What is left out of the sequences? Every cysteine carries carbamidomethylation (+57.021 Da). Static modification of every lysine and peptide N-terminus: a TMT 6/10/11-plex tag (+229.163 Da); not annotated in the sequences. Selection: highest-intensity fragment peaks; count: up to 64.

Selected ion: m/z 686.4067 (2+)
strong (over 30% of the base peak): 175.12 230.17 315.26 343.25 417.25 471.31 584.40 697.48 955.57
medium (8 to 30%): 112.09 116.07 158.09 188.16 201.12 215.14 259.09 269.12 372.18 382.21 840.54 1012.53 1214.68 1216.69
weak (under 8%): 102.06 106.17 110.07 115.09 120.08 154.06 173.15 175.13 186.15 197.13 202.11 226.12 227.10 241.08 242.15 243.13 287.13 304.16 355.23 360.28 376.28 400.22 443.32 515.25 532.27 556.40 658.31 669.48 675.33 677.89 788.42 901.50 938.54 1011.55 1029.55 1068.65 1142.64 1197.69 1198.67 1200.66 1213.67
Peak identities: 102.06 Imm-E | 112.09 Imm-R-NH3 | 158.09 y1-NH3 | 175.12 y1 | 215.14 internal LE-CO | 230.17 whole tag | 241.08 internal E(+14.02)D-H2O | 242.15 internal QL | 243.13 internal LE | 259.09 internal E(+14.02)D | 287.13 y2-NH3 | 304.16 y2 | 315.26 a1 | 343.25 b1 | 355.23 internal QLL | 372.18 internal LE(+14.02)D | 400.22 y3-NH3 | 417.25 y3 | 443.32 a2 | 471.31 b2 | 515.25 y4-NH3 | 532.27 y4 | 556.40 a3 | 584.40 b3 | 658.31 y5-NH3 | 669.48 a4 | 675.33 y5 | 677.89 p-NH3++ | 697.48 b4 | 788.42 y6 | 840.54 b5 | 901.50 y7 | 938.54 b6-NH3 | 955.57 b6 | 1011.55 y8-H2O | 1012.53 y8-NH3 | 1029.55 y8 | 1068.65 b7 | 1197.69 b8
Candidate peptides:
* LQLLE(+14.02)DLER | 90%
Mods: methylation on E5
Elemental formula: C58[13C]4H107N14[15N]O19
Calculated monoisotopic mass: 1370.7972 Da
Explained intensity: 81%
Backbone bonds with an ion: 8 of 8
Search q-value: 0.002
From protein: Laminin subunit beta-1 (Lamb1, P02469)
Residues: 1737-1745
Protein's organism: Mus musculus
Neutral mass: 1370.799 Da

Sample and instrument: Organism of origin: Mus musculus. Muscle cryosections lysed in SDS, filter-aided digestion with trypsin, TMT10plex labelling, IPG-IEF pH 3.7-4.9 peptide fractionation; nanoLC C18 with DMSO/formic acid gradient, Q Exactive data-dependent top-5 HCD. Conditions of this sample: strain: C57BL/6 background; material: tibialis anterior muscle; health: mixed: healthy and Duchenne muscular dystrophy models; time: 80 weeks of age; multiplexed genotypes: wild type, mdx, mdx52 (3 mice each); fraction: IEF fraction 46. Protein cleavage by trypsin. Instrument used: Q Exactive. Fragmentation used: HCD.